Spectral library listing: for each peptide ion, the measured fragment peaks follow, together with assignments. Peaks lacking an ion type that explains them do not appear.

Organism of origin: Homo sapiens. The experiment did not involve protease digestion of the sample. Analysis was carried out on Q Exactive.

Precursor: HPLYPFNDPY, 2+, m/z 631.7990
[279.134, 100] y2
[966.447, 67] b8-H2O
[511.267, 41] b4
[330.192, 34] b3-H2O
[474.198, 32] internal PFND
[136.076, 25] Y immonium
[235.119, 21] b2
[984.460, 21] b8
[493.255, 18] b4-H2O
[637.263, 11] y5-H2O
[394.161, 10] y3
[851.417, 9] b7-H2O
[755.390, 9] b6
[348.203, 8] b3
[737.376, 7] b6-H2O
[869.432, 6] b7
[217.134, 6] internal PF-CO
[483.268, 6] a4
[359.171, 6] internal PFN
[245.128, 6] internal PF
[211.144, 6] internal PL
[374.209, 5] internal PLY
[185.092, 5] internal DP-CO
[182.081, 5] y1
[213.087, 4] internal DP
[752.323, 3] y6
[183.149, 3] internal PL-CO
[304.663, 3] b5(2+)
[230.077, 2] internal ND
P(correct): 99%

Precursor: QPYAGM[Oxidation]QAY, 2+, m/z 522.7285
[136.076, 100] Y immonium
[646.264, 83] b6-H2O
[182.081, 77] y1
[500.215, 63] b5-NH3
[664.275, 60] b6
[774.322, 54] b7-H2O
[647.251, 44] b6-NH3
[792.331, 33] b7
[499.232, 25] b5-H2O
[517.239, 24] b5
[209.091, 19] b2-NH3
[443.192, 18] b4-NH3
[253.118, 17] y2
[372.152, 15] b3-NH3
[404.160, 13] internal AGM[Oxidation]Q
[276.102, 13] internal M[Oxidation]Q
[845.356, 12] b8-H2O
[863.368, 12] b8
[846.347, 9] b8-NH3
[439.165, 8] internal YAGM[Oxidation]
P(correct): 99%